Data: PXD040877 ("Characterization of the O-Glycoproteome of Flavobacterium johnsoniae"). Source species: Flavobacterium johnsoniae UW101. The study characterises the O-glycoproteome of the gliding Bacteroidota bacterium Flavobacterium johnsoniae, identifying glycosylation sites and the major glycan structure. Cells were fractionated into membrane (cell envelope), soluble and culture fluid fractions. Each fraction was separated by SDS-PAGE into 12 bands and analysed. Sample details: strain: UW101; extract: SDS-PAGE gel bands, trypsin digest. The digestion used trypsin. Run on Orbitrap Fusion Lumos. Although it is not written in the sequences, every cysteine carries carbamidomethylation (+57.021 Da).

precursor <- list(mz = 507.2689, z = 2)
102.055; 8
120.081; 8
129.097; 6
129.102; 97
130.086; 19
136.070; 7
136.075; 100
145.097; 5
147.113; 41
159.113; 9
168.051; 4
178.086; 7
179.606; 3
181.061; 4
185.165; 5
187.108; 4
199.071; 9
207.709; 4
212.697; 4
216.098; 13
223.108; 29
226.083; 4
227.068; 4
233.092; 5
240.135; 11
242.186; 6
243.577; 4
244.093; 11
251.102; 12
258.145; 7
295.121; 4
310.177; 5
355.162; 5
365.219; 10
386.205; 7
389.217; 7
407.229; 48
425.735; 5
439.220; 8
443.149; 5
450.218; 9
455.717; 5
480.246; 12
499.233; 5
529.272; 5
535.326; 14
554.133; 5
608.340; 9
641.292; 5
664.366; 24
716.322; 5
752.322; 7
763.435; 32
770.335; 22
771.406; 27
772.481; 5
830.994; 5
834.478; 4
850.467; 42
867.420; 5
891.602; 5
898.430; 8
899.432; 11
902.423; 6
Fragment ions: 136.075 = imm(Y), 129.102 = y1-H2O, 407.229 = y3, 850.467 = y7, 147.113 = y1, 763.435 = y6, 223.108 = a2, 664.366 = y5, 130.086 = y1-NH3, 535.326 = y4, 251.102 = b2, 240.135 = EK-H2O internal, 159.113 = SV-CO internal, 102.055 = imm(E), 258.145 = EK internal, 389.217 = y3-H2O, 310.177 = y2, 867.420 = b7, 233.092 = b2-H2O, 425.735 = y7++, 187.108 = SV internal
Proposed peptide: YSVEKPYK 0.99
Modified residues: none | Molecular formula: C48H72N10O14 | Matched intensity: 63% | Bonds covered: 7 of 7 | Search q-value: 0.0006 | From protein: L,D-transpeptidase catalytic domain (Fjoh_3199, A5FF01) | Observed mass: 1012.523 Da | Residues the ladder does not order: none
Likely co-fragmented peptide: NEYKDAFK [z=2] - 244.093 = b2, 365.219 = y3, 480.246 = y4, 608.340 = y5, 771.406 = y6